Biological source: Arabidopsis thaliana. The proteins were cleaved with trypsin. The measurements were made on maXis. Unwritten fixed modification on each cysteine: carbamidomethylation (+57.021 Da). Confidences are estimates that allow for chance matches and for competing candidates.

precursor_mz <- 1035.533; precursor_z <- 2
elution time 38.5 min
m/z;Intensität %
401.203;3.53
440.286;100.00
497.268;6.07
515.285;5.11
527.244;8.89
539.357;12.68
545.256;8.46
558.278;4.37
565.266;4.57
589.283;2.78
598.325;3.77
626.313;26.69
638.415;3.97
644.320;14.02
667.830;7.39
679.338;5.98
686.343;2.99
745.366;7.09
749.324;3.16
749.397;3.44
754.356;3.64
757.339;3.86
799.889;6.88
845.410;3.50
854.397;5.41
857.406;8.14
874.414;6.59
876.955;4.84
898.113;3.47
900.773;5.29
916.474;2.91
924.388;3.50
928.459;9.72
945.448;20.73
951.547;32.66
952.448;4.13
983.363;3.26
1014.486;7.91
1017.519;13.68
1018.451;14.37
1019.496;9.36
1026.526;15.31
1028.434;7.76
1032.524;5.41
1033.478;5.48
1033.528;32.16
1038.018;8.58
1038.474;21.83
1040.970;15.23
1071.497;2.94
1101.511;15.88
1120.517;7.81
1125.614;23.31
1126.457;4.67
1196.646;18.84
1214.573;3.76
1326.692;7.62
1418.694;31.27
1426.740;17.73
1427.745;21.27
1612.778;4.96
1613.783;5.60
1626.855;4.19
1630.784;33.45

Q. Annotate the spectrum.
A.
401.20 → int VTEA
440.29 → y4
527.24 → b6-H2O
539.36 → y5
545.26 → b6
626.31 → b7-H2O
638.42 → y6
644.32 → b7
745.37 → b8
874.41 → b9
876.96 → y18-H2O²⁺
945.45 → b10
951.55 → y9
1014.49 → b11-H2O
1026.53 → precursor-H2O²⁺
1101.51 → b12-H2O
1125.61 → y11
1196.65 → y12
1426.74 → y14
1427.75 → y14 iso1
1612.78 → b17-H2O
1613.78 → b17-H2O iso1
1626.86 → y16
1630.78 → b17

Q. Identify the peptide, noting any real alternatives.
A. AVESGTVTEASSPSEVVPPVK (0.99)